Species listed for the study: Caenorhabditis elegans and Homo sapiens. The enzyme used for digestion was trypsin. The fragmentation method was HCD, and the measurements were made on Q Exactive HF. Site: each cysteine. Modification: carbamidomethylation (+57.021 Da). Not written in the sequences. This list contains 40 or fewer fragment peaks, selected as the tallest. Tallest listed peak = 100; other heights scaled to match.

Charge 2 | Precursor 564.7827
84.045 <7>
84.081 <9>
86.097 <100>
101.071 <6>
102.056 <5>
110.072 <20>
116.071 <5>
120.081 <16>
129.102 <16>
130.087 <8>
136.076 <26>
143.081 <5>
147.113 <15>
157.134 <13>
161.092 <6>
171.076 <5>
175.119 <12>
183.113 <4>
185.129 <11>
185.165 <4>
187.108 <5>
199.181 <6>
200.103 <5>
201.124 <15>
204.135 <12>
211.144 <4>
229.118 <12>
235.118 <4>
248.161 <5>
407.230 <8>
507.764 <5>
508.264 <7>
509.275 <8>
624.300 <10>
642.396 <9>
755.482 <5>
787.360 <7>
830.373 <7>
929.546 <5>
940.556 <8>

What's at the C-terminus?
The residue is lysine (K).

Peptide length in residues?
10 amino acid residues.

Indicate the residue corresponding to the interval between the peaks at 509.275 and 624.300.
The spacing of 115.025 matches asparagine (N) with deamidation, whose residue mass is 115.027.

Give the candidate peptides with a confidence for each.
IDIYN[+0.9840]GGFTK - 0.99

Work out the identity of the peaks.
84.081: K-NH3 immonium
86.097: L/I immonium
120.081: F immonium
129.102: y1-H2O
130.087: y1-NH3
136.076: Y immonium
147.113: y1
201.124: a2
229.118: b2
248.161: y2
509.275: y5
624.300: y6
787.360: y7